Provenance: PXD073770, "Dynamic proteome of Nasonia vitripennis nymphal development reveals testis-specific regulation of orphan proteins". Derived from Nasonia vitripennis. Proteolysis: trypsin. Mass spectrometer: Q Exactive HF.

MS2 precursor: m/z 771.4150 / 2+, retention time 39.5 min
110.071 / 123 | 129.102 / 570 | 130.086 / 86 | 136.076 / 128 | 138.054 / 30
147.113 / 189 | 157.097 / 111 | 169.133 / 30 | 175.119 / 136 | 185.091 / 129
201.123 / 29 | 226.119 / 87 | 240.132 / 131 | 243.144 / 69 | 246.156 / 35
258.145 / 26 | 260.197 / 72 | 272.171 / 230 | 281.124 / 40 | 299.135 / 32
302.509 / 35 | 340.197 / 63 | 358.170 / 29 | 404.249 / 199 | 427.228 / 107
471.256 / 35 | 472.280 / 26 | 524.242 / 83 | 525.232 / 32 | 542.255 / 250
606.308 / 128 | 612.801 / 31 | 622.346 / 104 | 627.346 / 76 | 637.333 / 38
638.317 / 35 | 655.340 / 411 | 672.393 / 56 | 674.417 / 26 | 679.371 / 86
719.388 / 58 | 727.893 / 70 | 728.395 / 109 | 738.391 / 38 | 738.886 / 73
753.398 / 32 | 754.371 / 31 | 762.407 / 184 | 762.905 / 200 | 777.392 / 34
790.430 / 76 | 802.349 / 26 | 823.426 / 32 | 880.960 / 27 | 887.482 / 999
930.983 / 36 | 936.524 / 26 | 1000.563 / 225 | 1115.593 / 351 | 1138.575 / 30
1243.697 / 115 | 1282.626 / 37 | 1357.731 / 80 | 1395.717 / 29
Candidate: SPNKDIPALSDGSIK (very high)
Modifications: none | Molecular formula: C66H112N18O24 | Mass error: +3.7 ppm | Intensity explained: 82% | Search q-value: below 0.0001 | Protein match: Fatty acid synthase (100121447, A0A7M7GC03) | Location: 387-401 | Species: Nasonia vitripennis | Precursor neutral mass: 1540.815 Da
Fragment ions: y1 (147.11); y2 (260.20); y4 (404.25); y6 (606.31); y7 (719.39); y8 (790.43); y9 (887.48); y10 (1000.56); y11 (1115.59); y12 (1243.70); y12²⁺ (622.35); y13 (1357.73); y13²⁺ (679.37); y14²⁺ (727.89); b2 (185.09); b3 (299.14); b4 (427.23); b5 (542.26); b6 (655.34); b8 (823.43); b9 (936.52); b11 (1138.58); b13 (1282.63); b14 (1395.72); y1-H2O (129.10); y1-NH3 (130.09); b3-H2O (281.12); b5-H2O (524.24); b5-NH3 (525.23); b6-H2O (637.33); b6-NH3 (638.32); a2 (157.10); a6 (627.35); precursor-H2O²⁺ (762.41); precursor-NH3²⁺ (762.91); LS internal (201.12); GSI-H2O internal (240.13); NK internal (243.14); GSI internal (258.15); PNK internal (340.20); NKD internal (358.17); NKDI internal (471.26); y14²⁺+i (728.40)